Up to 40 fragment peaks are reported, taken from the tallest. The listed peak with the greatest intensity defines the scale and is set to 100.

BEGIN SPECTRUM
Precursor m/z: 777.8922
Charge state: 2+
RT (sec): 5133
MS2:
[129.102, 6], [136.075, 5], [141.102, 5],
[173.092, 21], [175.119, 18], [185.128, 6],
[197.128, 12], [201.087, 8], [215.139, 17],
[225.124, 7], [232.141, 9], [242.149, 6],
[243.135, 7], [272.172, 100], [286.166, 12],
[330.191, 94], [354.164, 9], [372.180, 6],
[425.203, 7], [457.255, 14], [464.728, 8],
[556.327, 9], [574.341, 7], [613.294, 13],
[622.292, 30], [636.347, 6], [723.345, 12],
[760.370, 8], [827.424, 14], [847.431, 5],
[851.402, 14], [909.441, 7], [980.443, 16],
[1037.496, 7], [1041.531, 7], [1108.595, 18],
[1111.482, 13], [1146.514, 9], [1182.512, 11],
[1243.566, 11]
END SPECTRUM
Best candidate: SASSNPALTLPEDPR 90%
Theoretical neutral mass: 1553.7686 Da
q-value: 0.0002
From protein: Type 1 encapsulin shell protein (enc, I6WZG6)
Residues: 133-147
Taxon: Mycobacterium tuberculosis
Neutral mass: 1553.770 Da
Residues the ladder does not order: S1-N5, P6-L8, T9-L10, P11-D13
Peak annotations:
175.12	y(1)
272.17	y(2)
613.29	y(5)
827.42	y(7)
1108.60	y(10)
Probable co-eluting peptide: ELEAMEQTGGFEGR (2+), giving y(2) 232.14, b(2) 243.14, y(6) 622.29, y(7) 723.35, y(8) 851.40, y(9) 980.44, y(10) 1111.48, y(11) 1182.51

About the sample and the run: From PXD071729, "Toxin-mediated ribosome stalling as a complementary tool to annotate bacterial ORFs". Taxonomy: Mycobacterium tuberculosis H37Rv. Proteins were digested with trypsin. The instrument in this experiment was Orbitrap Eclipse.